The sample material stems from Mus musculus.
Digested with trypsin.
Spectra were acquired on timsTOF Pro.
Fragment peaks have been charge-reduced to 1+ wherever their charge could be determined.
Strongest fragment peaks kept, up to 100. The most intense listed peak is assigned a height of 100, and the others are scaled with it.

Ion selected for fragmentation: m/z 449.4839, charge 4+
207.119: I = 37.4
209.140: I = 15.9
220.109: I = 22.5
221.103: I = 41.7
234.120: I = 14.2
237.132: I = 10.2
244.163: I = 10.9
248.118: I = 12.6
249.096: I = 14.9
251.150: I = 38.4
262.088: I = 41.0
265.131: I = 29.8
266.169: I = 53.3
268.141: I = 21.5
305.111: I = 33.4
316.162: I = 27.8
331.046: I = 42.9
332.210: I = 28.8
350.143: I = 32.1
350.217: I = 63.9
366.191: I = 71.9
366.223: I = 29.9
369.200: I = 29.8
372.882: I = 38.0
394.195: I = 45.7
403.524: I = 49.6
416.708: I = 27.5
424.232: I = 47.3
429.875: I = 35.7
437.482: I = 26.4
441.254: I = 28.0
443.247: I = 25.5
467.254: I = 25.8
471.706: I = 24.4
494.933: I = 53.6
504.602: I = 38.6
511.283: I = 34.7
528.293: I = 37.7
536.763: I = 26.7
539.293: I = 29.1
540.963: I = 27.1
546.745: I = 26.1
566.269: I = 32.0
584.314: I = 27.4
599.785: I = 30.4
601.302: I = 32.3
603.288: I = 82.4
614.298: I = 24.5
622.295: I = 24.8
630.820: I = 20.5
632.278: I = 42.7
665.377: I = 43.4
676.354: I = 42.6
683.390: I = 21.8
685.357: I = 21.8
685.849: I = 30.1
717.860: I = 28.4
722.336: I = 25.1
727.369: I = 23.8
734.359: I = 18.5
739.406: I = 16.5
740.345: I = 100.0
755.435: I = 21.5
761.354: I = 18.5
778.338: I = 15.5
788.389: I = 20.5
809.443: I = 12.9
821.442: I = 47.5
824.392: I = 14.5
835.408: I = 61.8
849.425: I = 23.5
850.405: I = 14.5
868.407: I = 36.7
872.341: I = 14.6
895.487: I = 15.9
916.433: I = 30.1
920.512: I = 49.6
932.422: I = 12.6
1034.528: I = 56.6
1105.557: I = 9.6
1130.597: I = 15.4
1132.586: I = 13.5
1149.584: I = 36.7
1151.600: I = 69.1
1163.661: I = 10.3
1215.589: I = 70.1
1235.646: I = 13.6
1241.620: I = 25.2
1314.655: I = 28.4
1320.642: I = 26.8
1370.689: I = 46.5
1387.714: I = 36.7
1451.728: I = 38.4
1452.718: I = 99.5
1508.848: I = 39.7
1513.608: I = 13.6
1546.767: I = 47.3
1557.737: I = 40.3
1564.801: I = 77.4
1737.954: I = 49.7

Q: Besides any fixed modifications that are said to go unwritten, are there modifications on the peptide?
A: Yes. The peptide carries the following: oxidation on M11.

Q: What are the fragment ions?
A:
b9^2: 528.293
y5-CH4SO: 539.293
y10-NH3^2: 599.785
y5: 603.288
y6-CH4SO: 676.354
y12-NH3^2: 717.860
y6-H2O: 722.336
y6: 740.345
y7-H2O: 850.405
y7: 868.407
y10-CH4SO: 1151.600
y10: 1215.589
y11: 1314.655
y12-CH4SO: 1387.714
y12: 1451.728
y13-H2O: 1546.767
y13: 1564.801

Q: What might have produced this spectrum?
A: MVIHVFSLQHM[Oxidation]TAHK (very high)

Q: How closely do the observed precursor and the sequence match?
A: Calculation gives m/z 449.4840, hence an error of -0.2 ppm.

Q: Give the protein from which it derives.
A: Serine/threonine-protein kinase TBK1 (Tbk1, Q9WUN2), residues 309 to 323.